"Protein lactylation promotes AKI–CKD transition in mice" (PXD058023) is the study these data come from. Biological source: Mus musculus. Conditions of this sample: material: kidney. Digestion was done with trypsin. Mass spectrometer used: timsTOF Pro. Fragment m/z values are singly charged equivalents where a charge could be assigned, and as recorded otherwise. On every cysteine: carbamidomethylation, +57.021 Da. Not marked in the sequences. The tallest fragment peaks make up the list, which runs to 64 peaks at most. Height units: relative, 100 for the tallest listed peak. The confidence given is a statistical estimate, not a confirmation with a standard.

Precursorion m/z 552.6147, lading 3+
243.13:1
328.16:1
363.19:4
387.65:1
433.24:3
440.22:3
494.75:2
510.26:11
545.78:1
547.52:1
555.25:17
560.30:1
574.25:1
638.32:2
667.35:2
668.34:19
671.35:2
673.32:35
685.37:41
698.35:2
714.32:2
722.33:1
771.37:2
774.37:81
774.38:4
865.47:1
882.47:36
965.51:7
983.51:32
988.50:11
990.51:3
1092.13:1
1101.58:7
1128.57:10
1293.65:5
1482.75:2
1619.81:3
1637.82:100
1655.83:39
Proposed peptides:
- RPDADLK(+86.04)TYFTDK	90%
Mods: hydroxyisobutyrylation on K7
Formula: C74H114N18O25
Monoisotopic mass: 1654.8203 Da
Share of listed intensity explained: 65%
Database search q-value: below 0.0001
Taxon: Mus musculus
Neutral mass: 1654.822 Da
Fragment matches:
| m/z | ion |
|---|---|
| 328.16 | y_5-18^2 |
| 363.19 | y_3 |
| 440.22 | b_4 |
| 494.75 | y_7^2 |
| 510.26 | y_4 |
| 555.25 | b_5 |
| 638.32 | b_10-18^2 |
| 668.34 | b_6 |
| 673.32 | y_5 |
| 774.37 | y_6 |
| 882.47 | b_7 |
| 965.51 | b_8-18 |
| 983.51 | b_8 |
| 988.50 | y_7 |
| 1101.58 | y_8 |
| 1128.57 | b_9-18 |
| 1293.65 | b_10 |
| 1655.83 | precursor |